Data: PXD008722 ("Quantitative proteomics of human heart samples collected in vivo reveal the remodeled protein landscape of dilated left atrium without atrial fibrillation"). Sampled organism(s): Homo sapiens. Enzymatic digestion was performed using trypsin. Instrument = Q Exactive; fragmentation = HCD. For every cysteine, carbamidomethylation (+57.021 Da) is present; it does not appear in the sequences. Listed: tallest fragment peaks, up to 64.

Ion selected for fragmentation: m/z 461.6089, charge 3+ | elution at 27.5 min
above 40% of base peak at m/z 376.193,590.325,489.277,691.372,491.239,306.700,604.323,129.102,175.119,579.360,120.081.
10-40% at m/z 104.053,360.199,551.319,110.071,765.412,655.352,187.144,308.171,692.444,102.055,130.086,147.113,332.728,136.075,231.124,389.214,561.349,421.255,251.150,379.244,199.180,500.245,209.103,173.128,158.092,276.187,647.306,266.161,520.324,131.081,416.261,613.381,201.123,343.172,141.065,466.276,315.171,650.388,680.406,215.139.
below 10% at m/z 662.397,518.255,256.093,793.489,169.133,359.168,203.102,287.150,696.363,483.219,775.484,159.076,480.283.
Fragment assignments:
m/z 175.119: y1
m/z 376.193: y3
m/z 489.277: y4
m/z 590.325: y5
m/z 691.372: y6
m/z 266.161: b2
m/z 379.244: b3
m/z 466.276: b4
m/z 579.360: b5
m/z 692.444: b6
m/z 793.489: b7
m/z 158.092: y1-NH3
m/z 359.168: y3-NH3
m/z 287.150: y5-NH3²⁺
m/z 561.349: b5-H2O
m/z 775.484: b7-H2O
m/z 173.128: internal-LS-CO
m/z 187.144: internal-LT-CO
m/z 201.123: internal-LS
m/z 203.102: internal-TT
m/z 215.139: internal-LT
m/z 251.150: internal-HL
m/z 110.071: immonium H
Call: KHLSLLTTLSNR [0.99]
Formula: C60H107N19O18
Explained intensity: 45%
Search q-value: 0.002
Taxon: Homo sapiens